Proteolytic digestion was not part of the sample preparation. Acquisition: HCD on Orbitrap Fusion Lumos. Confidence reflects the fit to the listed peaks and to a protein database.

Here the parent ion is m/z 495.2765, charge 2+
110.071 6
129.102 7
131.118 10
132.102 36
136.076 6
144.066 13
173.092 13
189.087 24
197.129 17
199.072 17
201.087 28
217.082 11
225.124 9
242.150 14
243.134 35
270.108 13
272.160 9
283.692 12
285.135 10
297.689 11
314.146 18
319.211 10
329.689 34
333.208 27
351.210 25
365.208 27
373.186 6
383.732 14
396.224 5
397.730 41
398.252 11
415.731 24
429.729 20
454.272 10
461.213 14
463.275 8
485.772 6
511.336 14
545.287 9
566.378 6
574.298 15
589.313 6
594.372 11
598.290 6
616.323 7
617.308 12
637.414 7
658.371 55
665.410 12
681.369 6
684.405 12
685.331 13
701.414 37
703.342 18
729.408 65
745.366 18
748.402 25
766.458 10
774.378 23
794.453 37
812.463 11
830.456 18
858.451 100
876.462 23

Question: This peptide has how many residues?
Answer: The peptide has 8 residues.

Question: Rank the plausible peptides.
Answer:
1. LQRLM(ox)AEI	99%

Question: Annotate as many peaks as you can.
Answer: 132.102 (y(1)+), 173.092 (int(AE-CO)), 201.087 (int(AE)), 225.124 (b(2)-NH3+), 242.150 (b(2)+), 243.134 (y(2)-H2O+), 329.689 (b(5)++), 365.208 (b(6)++), 398.252 (b(3)+), 429.729 (b(7)++), 463.275 (prec-CH4SO++), 511.336 (b(4)+), 545.287 (int(QRLM(ox))), 594.372 (b(5)-CH4SO+), 658.371 (b(5)+), 665.410 (b(6)-CH4SO+), 684.405 (y(6)-CH4SO+), 701.414 (a(6)+), 729.408 (b(6)+), 748.402 (y(6)+), 794.453 (b(7)-CH4SO+), 812.463 (y(7)-CH4SO+), 830.456 (a(7)+), 858.451 (b(7)+), 876.462 (y(7)+)
Likely also present: DTAEIFHSA, charge 2, m/z 495.73; its peaks: 217.082 (b(2)+), 314.146 (y(3)+), 461.213 (y(4)+), 574.298 (y(5)+), 703.342 (y(6)+), 774.378 (y(7)+)